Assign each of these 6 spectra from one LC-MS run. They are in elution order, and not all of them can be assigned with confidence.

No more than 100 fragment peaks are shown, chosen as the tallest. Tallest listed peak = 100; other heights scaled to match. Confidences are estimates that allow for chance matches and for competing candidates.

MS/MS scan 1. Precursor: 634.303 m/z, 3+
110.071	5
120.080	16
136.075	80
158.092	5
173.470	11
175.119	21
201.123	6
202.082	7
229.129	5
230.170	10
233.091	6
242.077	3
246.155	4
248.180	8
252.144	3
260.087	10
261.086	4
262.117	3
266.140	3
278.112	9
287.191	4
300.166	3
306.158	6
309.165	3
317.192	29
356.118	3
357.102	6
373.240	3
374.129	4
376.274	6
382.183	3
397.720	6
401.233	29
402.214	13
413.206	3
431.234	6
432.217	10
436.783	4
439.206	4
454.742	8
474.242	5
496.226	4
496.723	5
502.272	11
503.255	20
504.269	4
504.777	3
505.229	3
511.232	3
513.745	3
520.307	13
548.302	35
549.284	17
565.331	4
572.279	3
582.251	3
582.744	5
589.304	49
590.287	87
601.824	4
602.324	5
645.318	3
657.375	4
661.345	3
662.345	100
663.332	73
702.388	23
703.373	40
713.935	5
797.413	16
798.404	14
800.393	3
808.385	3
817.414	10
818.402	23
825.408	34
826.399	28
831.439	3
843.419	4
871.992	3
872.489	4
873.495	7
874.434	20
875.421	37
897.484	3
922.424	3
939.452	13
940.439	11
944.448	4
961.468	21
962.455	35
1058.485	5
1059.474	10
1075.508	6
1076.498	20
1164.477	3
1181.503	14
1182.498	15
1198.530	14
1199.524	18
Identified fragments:
* 662.345 = b4
* 590.287 = y6
* 136.075 = immonium Y
* 703.373 = y7
* 875.421 = y9
* 962.455 = y10
* 548.302 = b3
* 825.408 = b5
* 317.192 = y3
* 401.233 = b2
* 818.402 = y8
* 175.119 = y1
* 1076.498 = y11
* 503.255 = y5
* 1199.524 = b9 iso1
* 120.080 = immonium F
* 797.413 = a5
* 1182.498 = b9-NH3 iso1
* 1181.503 = b9-NH3
* 1198.530 = b9
* 939.452 = b6
* 520.307 = a3
* 230.170 = whole tag
* 432.217 = y4
* 1059.474 = y11-NH3
* 260.087 = int SGD
* 278.112 = int NY
* 202.082 = int NS
* 201.123 = int IS
* 1058.485 = y11-H2O
* 158.092 = y1-NH3
* 229.129 = y2-NH3
* 374.129 = int NSGD
* 287.191 = b1
* 944.448 = y10-H2O
* 246.155 = y2
* 800.393 = y8-H2O
* 262.117 = int NF
* 572.279 = y6-H2O
* 645.318 = b4-NH3
* 373.240 = a2
* 922.424 = b6-NH3
* 242.077 = int SGD-H2O
* 808.385 = b5-NH3
* 300.166 = y3-NH3
Candidates:
1. (+229.16)-GNFNYNSGDISAN(+0.98)AAR (95%)
PTMs: a TMT 6/10/11-plex tag on the N-terminus and deamidation on N13
Bond coverage: 15 of 15
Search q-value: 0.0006
Order taken from the database: none

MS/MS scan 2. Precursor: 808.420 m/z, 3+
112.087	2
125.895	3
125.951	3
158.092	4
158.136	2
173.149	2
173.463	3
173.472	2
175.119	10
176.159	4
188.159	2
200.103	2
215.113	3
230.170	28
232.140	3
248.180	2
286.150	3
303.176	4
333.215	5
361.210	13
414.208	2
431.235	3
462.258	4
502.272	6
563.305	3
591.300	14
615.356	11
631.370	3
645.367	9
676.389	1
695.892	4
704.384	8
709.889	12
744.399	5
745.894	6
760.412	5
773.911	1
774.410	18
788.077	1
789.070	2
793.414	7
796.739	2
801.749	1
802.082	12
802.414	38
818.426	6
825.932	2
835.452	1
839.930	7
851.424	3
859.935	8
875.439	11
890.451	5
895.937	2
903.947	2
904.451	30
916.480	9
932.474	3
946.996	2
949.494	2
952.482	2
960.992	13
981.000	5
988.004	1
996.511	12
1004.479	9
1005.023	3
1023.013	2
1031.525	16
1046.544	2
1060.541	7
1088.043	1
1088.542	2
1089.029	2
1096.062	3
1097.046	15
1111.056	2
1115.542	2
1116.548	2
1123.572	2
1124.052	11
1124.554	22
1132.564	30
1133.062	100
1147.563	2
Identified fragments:
* 802.414 = precursor-NH3^3
* 904.451 = b11^2
* 230.170 = whole tag
* 774.410 = b9^2
* 1031.525 = y16^2
* 591.300 = b3
* 960.992 = b12^2
* 361.210 = b1
* 996.511 = b13^2
* 802.082 = precursor-H2O^3
* 709.889 = b8^2
* 875.439 = y8
* 615.356 = y6
* 175.119 = y1
* 1004.479 = y9
* 645.367 = b7^2
* 916.480 = y14^2
* 859.935 = y13^2
* 704.384 = b4
* 1060.541 = b14^2
* 839.930 = b10^2
* 502.272 = y5
* 818.426 = b5
* 745.894 = y11^2
* 333.215 = a1
* 744.399 = y7
* 981.000 = y15^2
* 158.092 = y1-NH3
* 462.258 = b2
* 303.176 = y3
* 431.235 = y4
* 232.140 = y2
* 932.474 = b6
* 286.150 = y3-NH3
* 851.424 = y13-NH3^2
* 215.113 = y2-NH3
* 563.305 = a3
* 1096.062 = b15^2
* 414.208 = y4-NH3
* 112.087 = immonium R-NH3
* 200.103 = int AQ
* 1023.013 = y16-NH3^2
* 895.937 = b11-NH3^2
* 952.482 = b12-NH3^2
* 676.389 = a4
* 988.004 = b13-NH3^2
Candidates:
1. (+229.16)-MTEINNK(+229.16)EEMELAQAGR via the M+1 peak (99%)
PTMs: a TMT 6/10/11-plex tag on the N-terminus and a TMT 6/10/11-plex tag on K7
Bond coverage: 16 of 16
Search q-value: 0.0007
Order taken from the database: none

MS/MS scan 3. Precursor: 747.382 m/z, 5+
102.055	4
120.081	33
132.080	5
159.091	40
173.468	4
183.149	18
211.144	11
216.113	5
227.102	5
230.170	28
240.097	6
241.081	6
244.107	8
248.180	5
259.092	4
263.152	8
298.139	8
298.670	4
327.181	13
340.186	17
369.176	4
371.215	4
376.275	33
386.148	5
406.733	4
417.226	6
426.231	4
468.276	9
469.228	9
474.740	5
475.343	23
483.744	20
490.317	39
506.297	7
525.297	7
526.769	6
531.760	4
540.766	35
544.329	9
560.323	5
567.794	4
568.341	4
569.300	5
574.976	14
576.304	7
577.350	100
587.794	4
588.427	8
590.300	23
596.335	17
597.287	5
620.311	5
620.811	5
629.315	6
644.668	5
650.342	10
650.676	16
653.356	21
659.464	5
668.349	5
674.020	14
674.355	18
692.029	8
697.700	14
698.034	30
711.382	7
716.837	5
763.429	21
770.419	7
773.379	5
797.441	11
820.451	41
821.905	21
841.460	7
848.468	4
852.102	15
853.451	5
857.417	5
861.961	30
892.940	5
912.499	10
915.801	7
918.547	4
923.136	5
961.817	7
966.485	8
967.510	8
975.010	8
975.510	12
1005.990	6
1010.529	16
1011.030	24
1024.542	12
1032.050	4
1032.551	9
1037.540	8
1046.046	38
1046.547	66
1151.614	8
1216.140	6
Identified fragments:
* 577.350 = y3
* 1046.547 = b17^2 iso1
* 820.451 = y5
* 159.091 = immonium W
* 490.317 = y2
* 1046.046 = b17^2
* 540.766 = b9^2
* 376.275 = y1
* 120.081 = immonium F
* 861.961 = b13^2
* 698.034 = b17^3 iso1
* 230.170 = whole tag
* 1011.030 = b16^2 iso1
* 590.300 = b10^2
* 763.429 = y4
* 821.905 = y12^2
* 653.356 = b5
* 483.744 = b8^2
* 674.355 = b16^3 iso1
* 183.149 = int PI-CO
* 596.335 = b4
* 340.186 = int PIE
* 1010.529 = b16^2
* 650.676 = b15^3 iso1
* 852.102 = y19^3
* 697.700 = b17^3
* 574.976 = b13^3
* 674.020 = b16^3
* 327.181 = b5^2
* 1024.542 = y7
* 975.510 = b15^2 iso1
* 797.441 = b12^2
* 211.144 = int PI
* 650.342 = b15^3
* 468.276 = b2
* 544.329 = int GK(+229.16)E
* 966.485 = b8
* 975.010 = b15^2
* 967.510 = y6
* 244.107 = int GW
* 263.152 = b3^2
* 298.139 = int PEA
* 1037.540 = b17-NH3^2
* 525.297 = b3
* 1005.990 = y16^2
* 417.226 = b7-H2O^2
* 857.417 = y13^2
* 923.136 = y21^3
* 892.940 = y14^2
* 716.837 = y10^2
* 216.113 = int GW-CO
* 560.323 = y3-NH3
* 853.451 = b13-NH3^2
* 474.740 = b8-H2O^2
* 227.102 = int EP
* 773.379 = y11^2
* 531.760 = b9-H2O^2
* 369.176 = int PEAA
* 102.055 = immonium E
* 568.341 = a4
* 567.794 = y8-H2O^2
* 426.231 = b7^2
* 298.670 = b4^2
Candidates:
1. (+229.16)-THGAGPTDNVGK(+229.16)EPEAAPIEEQGFGWSNK(+229.16) with a sodium ion in place of a proton (+21.982 Da); the site is not settled (90%)

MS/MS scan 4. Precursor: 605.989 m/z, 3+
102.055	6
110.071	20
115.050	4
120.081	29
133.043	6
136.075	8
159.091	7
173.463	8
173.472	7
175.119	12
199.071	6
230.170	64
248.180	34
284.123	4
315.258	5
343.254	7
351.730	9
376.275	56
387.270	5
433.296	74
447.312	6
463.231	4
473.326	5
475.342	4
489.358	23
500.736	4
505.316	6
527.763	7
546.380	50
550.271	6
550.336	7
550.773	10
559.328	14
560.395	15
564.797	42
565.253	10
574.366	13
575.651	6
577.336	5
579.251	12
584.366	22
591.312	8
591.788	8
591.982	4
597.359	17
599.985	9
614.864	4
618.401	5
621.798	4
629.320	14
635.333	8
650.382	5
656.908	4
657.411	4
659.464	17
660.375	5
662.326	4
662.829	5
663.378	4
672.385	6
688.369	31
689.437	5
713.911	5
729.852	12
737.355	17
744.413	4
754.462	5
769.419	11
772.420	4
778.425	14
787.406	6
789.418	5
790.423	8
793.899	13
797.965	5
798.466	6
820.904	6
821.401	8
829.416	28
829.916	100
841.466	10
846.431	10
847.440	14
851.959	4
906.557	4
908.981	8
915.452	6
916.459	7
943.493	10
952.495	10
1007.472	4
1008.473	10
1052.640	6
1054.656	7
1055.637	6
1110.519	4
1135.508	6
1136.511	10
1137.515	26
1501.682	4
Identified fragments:
* 433.296 = y2
* 230.170 = whole tag
* 376.275 = y1
* 546.380 = y3
* 564.797 = y8^2
* 688.369 = b4
* 737.355 = y11^2
* 659.464 = y4
* 629.320 = y9^2
* 559.328 = b3
* 846.431 = b6
* 599.985 = precursor-H2O^3
* 343.254 = b1
* 133.043 = immonium C(cam)
* 102.055 = immonium E
* 789.418 = b5
* 315.258 = a1
* 660.375 = a4
Candidates:
1. (+229.16)-LSEETGC(+57.02)EILGK(+229.16) plus a sodium ion in place of a proton (+21.982 Da), site not determined (90%)

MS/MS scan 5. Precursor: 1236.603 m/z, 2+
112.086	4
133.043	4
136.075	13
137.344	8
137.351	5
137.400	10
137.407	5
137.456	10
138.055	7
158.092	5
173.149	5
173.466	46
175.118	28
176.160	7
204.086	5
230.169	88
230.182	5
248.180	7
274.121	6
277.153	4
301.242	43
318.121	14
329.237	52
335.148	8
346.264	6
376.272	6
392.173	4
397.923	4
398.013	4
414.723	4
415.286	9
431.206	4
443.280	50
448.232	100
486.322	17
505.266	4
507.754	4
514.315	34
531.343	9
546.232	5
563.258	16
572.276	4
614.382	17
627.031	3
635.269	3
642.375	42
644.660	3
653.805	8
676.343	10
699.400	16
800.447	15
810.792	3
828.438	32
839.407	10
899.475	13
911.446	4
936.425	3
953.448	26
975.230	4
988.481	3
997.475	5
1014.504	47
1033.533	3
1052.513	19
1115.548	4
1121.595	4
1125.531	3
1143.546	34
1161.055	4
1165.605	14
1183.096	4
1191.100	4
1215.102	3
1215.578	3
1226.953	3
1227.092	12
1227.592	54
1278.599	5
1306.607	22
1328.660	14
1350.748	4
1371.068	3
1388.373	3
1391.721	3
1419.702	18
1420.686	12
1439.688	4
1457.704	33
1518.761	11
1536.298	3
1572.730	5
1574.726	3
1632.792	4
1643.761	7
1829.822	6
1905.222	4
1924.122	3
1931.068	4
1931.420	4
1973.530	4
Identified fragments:
* 448.232 = y3
* 230.169 = whole tag
* 1227.592 = precursor-NH3^2
* 329.237 = b1
* 443.280 = b2
* 1014.504 = b8
* 301.242 = a1
* 642.375 = b4
* 1143.546 = b9
* 514.315 = b3
* 1457.704 = y11
* 828.438 = b6
* 175.118 = y1
* 953.448 = y7
* 1306.607 = b10
* 1052.513 = y8
* 1419.702 = b11
* 486.322 = a3
* 614.382 = a4
* 563.258 = y4
* 699.400 = b5
* 800.447 = a6
* 1165.605 = y9
* 1328.660 = y10
* 318.121 = y2-NH3
* 136.075 = immonium Y
* 899.475 = b7
* 1227.092 = precursor-H2O^2
* 1518.761 = b12
* 676.343 = y5
* 839.407 = y6
* 415.286 = a2
* 335.148 = y2
* 1643.761 = y13
* 1829.822 = y15
* 274.121 = int LC(+57.02)
* 158.092 = y1-NH3
* 546.232 = y4-NH3
* 997.475 = b8-NH3
* 1572.730 = y12
* 1115.548 = a9
* 1439.688 = y11-H2O
* 431.206 = y3-NH3
* 505.266 = int EYLV
* 1632.792 = b13
* 277.153 = int YL
* 112.086 = immonium R-NH3
* 133.043 = immonium C(cam)
* 936.425 = y7-NH3
* 1125.531 = b9-H2O
Candidates:
1. (+229.16)-VNAQGEADEYLVNYLDLC(+57.02)R via the M+1 peak (99%)
PTMs: a TMT 6/10/11-plex tag on the N-terminus and carbamidomethylation on C18
Bond coverage: 18 of 18
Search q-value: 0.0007
Order taken from the database: none

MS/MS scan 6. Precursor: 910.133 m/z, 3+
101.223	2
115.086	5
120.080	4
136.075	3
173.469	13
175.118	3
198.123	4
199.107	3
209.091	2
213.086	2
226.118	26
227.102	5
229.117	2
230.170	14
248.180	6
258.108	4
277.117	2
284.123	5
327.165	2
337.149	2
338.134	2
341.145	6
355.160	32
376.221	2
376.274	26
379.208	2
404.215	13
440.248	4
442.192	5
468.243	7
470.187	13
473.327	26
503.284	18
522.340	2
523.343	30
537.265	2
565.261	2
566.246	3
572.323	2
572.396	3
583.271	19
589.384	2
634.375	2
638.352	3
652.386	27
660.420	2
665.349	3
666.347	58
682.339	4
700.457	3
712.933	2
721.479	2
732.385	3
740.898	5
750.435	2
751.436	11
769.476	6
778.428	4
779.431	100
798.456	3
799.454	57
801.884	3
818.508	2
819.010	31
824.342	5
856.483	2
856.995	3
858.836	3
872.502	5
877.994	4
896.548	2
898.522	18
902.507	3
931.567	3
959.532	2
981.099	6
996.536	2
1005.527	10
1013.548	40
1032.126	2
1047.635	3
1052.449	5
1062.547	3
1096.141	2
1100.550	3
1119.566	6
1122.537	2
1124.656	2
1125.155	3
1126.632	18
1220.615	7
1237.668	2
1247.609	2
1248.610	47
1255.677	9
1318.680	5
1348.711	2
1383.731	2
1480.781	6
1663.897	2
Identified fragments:
* 779.431 = b4
* 799.454 = y4
* 1248.610 = b9
* 1013.548 = y6
* 355.160 = int EPQ
* 523.343 = y2
* 652.386 = y3
* 226.118 = int PQ
* 376.274 = y1
* 583.271 = int PQEID
* 1126.632 = y7
* 898.522 = y5
* 230.170 = whole tag
* 470.187 = int PEGGE
* 751.436 = a4
* 1005.527 = b6
* 1255.677 = y8
* 468.243 = int PQEI
* 1220.615 = a9
* 1480.781 = y10
* 1119.566 = b8
* 341.145 = int PEGG
* 740.898 = y10^2
* 227.102 = int PE
* 284.123 = int PEG
* 198.123 = int PQ-CO
* 120.080 = immonium F
* 258.108 = int QE
* 682.339 = int PQEIDV
* 1062.547 = b7
* 199.107 = int PE-CO
* 136.075 = immonium Y
* 732.385 = y10-NH3^2
* 1237.668 = y8-H2O
* 634.375 = y3-H2O
* 337.149 = int EPQ-H2O
* 1383.731 = y9
* 277.117 = int FE
* 229.117 = int ID
* 209.091 = int PE-H2O
Candidates:
1. (+229.16)-M(+57.02)VYVPEGGEPQEIDVFEFK(+229.16) (75%)

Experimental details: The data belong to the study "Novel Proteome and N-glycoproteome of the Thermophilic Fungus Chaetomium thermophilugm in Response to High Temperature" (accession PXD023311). Sample from Thermochaetoides thermophila. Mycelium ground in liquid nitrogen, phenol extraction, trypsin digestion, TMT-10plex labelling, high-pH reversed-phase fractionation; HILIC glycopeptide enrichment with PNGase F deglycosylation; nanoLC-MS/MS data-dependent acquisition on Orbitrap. Experimental condition: strain: CGMCC 3.17990; material: mycelium; medium: CCM medium; time: 3 days growth; temperature: 30, 50 and 55 °C mixed in one TMT set; fraction: 11. Proteolysis: trypsin. Measured on Q Exactive Plus (HCD).